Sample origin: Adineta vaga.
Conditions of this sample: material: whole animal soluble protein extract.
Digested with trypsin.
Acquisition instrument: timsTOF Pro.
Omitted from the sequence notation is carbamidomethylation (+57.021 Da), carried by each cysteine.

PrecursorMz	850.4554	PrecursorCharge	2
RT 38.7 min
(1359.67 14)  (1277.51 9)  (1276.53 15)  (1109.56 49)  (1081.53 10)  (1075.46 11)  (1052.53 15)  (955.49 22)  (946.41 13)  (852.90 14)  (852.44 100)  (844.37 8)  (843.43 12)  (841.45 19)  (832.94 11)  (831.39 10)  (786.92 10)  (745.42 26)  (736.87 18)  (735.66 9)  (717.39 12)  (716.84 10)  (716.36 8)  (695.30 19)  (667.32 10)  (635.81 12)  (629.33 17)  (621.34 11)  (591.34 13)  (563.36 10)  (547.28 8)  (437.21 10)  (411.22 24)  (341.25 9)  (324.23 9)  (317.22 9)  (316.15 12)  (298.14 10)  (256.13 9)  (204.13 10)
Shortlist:
1. KVISYGSGYGGNSLLGK (99%)
Modified residues: none
Calculated mass: 1698.8941 Da
Backbone bonds with an ion: 8 of 16
Precursor neutral mass: 1698.896 Da
Residues the ladder does not order: K1-V2, S4-Y5, S7-Y9, G10-S13, G16-K17
Peak labels: y2 at 204.13; y3 at 317.22; b3-NH3 at 324.23; b3 at 341.25; a5 at 563.36; b5 at 591.34; b13++ at 635.81; b7-H2O at 717.39; y15++ at 736.87; y8 at 745.42; parent-H2O++ at 841.45; b9 at 955.49; y11 at 1052.53; y12 at 1109.56; y14 at 1359.67